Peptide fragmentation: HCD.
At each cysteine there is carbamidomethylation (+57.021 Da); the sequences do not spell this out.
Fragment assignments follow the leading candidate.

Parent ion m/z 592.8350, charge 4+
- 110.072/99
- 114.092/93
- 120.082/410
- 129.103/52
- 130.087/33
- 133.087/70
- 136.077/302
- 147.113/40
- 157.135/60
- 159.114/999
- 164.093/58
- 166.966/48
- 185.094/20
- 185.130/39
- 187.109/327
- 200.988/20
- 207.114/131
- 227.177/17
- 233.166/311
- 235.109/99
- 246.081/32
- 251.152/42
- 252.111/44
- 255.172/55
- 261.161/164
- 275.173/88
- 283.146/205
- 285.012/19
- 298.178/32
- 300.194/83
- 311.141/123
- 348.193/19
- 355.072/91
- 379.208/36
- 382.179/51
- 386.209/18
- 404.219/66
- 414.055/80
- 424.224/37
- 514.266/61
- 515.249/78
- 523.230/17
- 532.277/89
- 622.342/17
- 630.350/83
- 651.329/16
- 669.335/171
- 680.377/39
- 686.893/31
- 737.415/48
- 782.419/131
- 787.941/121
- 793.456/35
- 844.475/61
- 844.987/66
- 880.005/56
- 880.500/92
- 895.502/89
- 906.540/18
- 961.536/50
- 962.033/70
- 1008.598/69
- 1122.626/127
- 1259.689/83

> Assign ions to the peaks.
m/z 110.072: imm H
m/z 120.082: imm F
m/z 129.103: y1-H2O
m/z 130.087: y1-NH3
m/z 136.077: imm Y
m/z 147.113: y1
m/z 157.135: internal AI-CO
m/z 159.114: a2
m/z 185.130: internal AI
m/z 187.109: b2
m/z 207.114: internal YA-CO
m/z 227.177: internal LL
m/z 233.166: internal LF-CO
m/z 235.109: internal YA
m/z 251.152: internal LH
m/z 252.111: internal HN
m/z 261.161: internal LF
m/z 275.173: y3
m/z 283.146: internal FY-CO
m/z 300.194: b3
m/z 311.141: internal FY
m/z 348.193: internal YAI
m/z 379.208: internal LHQ
m/z 382.179: internal FYA
m/z 386.209: y4-H2O
m/z 404.219: y4
m/z 424.224: internal LFY
m/z 514.266: y5-H2O
m/z 515.249: y5-NH3
m/z 532.277: y5
m/z 630.350: y11^2+
m/z 651.329: y6-H2O
m/z 669.335: y6
m/z 686.893: y12^2+
m/z 737.415: b13^2+
m/z 782.419: y7
m/z 787.941: y14^2+
m/z 844.475: y15^2+
m/z 880.005: y16^2+
m/z 880.500: y16^2+ isotope
m/z 895.502: b8
m/z 961.536: y17^2+
m/z 962.033: y17^2+ isotope
m/z 1008.598: y9
m/z 1122.626: y10
m/z 1259.689: y11

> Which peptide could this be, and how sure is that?
SVLFYAITTLHNLLLHQEGAK
Confidence: 0.99

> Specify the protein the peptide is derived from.
Catenin beta-1 (CTNNB1, P35222), residues 250 to 270.